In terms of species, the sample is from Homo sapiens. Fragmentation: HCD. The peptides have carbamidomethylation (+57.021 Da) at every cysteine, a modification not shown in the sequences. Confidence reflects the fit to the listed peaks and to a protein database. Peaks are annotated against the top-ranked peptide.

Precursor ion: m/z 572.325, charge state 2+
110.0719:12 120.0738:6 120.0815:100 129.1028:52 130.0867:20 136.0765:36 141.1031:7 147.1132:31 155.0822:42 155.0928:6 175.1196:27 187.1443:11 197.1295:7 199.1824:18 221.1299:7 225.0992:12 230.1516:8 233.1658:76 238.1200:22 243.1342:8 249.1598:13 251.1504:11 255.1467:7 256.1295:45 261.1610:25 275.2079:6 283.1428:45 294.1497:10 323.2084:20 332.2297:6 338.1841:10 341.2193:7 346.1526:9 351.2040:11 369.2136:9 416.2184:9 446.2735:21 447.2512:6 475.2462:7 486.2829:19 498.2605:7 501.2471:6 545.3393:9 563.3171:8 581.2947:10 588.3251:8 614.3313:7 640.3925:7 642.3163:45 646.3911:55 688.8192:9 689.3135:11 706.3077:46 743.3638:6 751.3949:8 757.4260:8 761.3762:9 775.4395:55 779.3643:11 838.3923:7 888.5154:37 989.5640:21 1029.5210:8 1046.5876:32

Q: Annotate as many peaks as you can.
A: y_1-H2O at 129.10; y_1-NH3 at 130.09; y_1 at 147.11; b_2 at 155.08; b_3-H2O at 238.12; b_3 at 256.13; y_2 at 275.21; y_3 at 332.23; a_4 at 341.22; b_4-H2O at 351.20; b_4 at 369.21; y_4 at 446.27; y_9-H2O²⁺ at 486.28; b_5 at 498.26; y_5 at 545.34; precursor-H2O²⁺ at 563.32; b_6-H2O at 581.29; y_6 at 646.39; y_7-H2O at 757.43; y_7 at 775.44; y_8 at 888.52; y_9 at 989.56; y_10 at 1046.59

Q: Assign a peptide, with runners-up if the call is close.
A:
  PGTLETVNGKK: 99%

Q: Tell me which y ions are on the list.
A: y1, y2, y3, y4, y5, y6, y7, y8, y9 and y10.

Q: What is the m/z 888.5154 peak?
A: The m/z 888.5154 peak is y_8, meaning the last 8 residues (LETVNGKK), charge 1+.